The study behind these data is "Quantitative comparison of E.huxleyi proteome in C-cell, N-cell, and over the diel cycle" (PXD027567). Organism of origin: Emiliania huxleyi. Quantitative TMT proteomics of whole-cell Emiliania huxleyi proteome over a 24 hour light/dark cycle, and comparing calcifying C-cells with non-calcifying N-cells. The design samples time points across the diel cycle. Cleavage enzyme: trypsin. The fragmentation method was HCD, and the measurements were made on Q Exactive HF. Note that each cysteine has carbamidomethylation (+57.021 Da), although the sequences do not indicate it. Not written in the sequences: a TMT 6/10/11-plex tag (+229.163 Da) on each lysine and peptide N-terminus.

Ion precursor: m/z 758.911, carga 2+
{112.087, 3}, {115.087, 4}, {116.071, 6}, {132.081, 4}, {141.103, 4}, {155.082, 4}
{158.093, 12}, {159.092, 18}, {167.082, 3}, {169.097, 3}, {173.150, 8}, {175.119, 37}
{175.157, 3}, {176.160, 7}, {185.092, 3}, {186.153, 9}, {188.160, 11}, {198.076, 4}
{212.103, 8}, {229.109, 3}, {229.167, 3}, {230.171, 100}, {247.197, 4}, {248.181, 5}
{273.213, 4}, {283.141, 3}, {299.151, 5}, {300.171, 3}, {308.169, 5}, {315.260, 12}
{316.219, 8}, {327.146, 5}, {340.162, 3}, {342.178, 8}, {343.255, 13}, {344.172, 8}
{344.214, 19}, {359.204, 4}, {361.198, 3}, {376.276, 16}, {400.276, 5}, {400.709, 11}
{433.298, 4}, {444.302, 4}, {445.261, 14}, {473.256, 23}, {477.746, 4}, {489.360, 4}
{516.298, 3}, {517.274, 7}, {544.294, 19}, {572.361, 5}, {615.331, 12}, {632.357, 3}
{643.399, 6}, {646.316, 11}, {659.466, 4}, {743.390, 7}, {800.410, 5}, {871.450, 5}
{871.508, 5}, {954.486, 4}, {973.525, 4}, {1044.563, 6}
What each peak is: 175.12 is y1 +R; 361.20 is y2 +W; 359.20 is y6^2+; 973.53 is y9 +AQG; 1044.56 is y10 +A; 344.21 is b1 +N; 473.26 is b2 +E; 544.29 is b3 +A; 615.33 is b4 +A; 743.39 is b5 +Q; 800.41 is b6 +G; 871.45 is b7 +A; 158.09 is y1-NH3; 344.17 is y2-NH3; 954.49 is b8-H2O; 316.22 is a1; 445.26 is a2; 516.30 is a3; 112.09 is Imm-R-NH3; 159.09 is Imm-W; 230.17 is tag ion
Peptide: NEAAQGATALWR
Reliability: 0.99
Modified residues: only the fixed ones
Chemical formula: C63[13C]4H106N19[15N]O20
Share of listed intensity explained: 56%
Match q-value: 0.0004
Residues whose order the peaks leave open: T8-L10